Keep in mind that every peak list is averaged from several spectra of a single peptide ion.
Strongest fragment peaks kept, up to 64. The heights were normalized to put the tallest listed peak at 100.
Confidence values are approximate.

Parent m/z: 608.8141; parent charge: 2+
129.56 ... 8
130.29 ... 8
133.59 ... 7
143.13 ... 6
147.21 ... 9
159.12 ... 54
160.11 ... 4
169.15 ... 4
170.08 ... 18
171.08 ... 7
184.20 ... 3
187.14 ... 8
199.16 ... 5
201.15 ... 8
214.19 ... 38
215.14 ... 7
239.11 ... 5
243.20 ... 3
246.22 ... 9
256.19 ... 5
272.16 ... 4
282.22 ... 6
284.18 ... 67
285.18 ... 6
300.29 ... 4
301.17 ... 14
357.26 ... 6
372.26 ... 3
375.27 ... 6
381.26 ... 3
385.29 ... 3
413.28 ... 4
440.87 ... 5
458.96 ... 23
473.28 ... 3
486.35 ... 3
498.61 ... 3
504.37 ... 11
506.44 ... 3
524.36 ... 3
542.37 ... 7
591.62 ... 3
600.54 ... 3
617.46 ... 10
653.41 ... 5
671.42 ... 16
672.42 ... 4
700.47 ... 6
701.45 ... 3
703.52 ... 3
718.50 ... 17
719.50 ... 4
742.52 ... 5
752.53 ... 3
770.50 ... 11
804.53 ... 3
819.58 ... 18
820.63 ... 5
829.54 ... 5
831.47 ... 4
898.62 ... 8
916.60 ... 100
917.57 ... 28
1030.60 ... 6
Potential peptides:
1) WNPTTLEEVK (almost certain, 99%)
Modifications: none
Calculated monoisotopic mass: 1215.6136 Da
Cleavages seen: 9 of 9
Fragment ions: 147.21 is y1; 246.22 is y2; 284.18 is b2-NH3; 301.17 is b2; 357.26 is y3-H2O; 375.27 is y3; 381.26 is b3-NH3; 458.96 is y8++; 486.35 is y4-H2O; 504.37 is y4; 617.46 is y5; 700.47 is y6-H2O; 718.50 is y6; 719.50 is y6 isotope; 819.58 is y7; 820.63 is y7 isotope; 898.62 is y8-H2O; 916.60 is y8; 917.57 is y8 isotope; 1030.60 is y9

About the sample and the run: The sample comes from Zea mays. Ions fragmented via HCD. Fragment m/z values are accurate only to about 0.5.